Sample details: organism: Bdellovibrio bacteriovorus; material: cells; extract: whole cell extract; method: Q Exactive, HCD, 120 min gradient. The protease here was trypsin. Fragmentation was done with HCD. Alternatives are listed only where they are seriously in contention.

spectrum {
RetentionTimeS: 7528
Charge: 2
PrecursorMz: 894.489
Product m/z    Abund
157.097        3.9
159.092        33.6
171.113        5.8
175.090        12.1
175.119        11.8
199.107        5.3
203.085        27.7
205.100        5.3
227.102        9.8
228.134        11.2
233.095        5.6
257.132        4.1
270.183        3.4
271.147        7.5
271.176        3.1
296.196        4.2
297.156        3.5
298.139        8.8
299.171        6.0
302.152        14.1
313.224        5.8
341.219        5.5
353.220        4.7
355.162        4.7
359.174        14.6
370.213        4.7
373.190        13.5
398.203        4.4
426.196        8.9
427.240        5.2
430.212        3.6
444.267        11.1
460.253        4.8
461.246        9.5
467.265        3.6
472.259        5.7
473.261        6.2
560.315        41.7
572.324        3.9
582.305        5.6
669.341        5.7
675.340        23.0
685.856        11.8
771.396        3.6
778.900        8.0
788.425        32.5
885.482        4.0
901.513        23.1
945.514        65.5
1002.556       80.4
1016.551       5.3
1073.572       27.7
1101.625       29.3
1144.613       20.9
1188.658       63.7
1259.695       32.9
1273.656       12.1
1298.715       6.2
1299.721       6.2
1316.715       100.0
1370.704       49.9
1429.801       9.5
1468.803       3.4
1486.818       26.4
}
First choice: MAVGLGASVTILDVNTAR
Conf.: almost certain, 99%
Lower-ranked matches: n/a
Modifications: none
Chemical formula: C76H134N22O25S
Theoretical neutral mass: 1786.9611 Da
Backbone bonds with an ion: 14 of 17
Measured neutral mass: 1786.963 Da
Order taken from the database: M1-A2, N15-A17
Fragment ions: 175.119 = y1 +R; 461.246 = y4 +NTA; 560.315 = y5 +V; 675.340 = y6 +D; 788.425 = y7 +L; 901.513 = y8 +I; 1002.556 = y9 +T; 1101.625 = y10 +V; 1188.658 = y11 +S; 1259.695 = y12 +A; 1316.715 = y13 +G; 1429.801 = y14 +L; 1486.818 = y15 +G; 203.085 = b2 +MA; 302.152 = b3 +V; 359.174 = b4 +G; 472.259 = b5 +L; 771.396 = y7-NH3; 1298.715 = y13-H2O; 1468.803 = y15-H2O; 582.305 = b7-H2O; 669.341 = b8-H2O; 175.090 = a2; 444.267 = a5; 885.482 = p-H2O^2+; 157.097 = int. VG; 171.113 = int. AV; 228.134 = int. AVG; 270.183 = int. VGL; 299.171 = int. GLGA; 341.219 = int. AVGL; 1299.721 = y13-H2O 13C
Apparently also in the isolation window: TMWPEAGAPGAFIAVDR, 2+, precursor 894.94. Ions: 233.095 = b2; 460.253 = y4; 945.514 = y9; 1016.551 = y10; 1073.572 = y11; 1144.613 = y12; 1273.656 = y13; 1370.704 = y14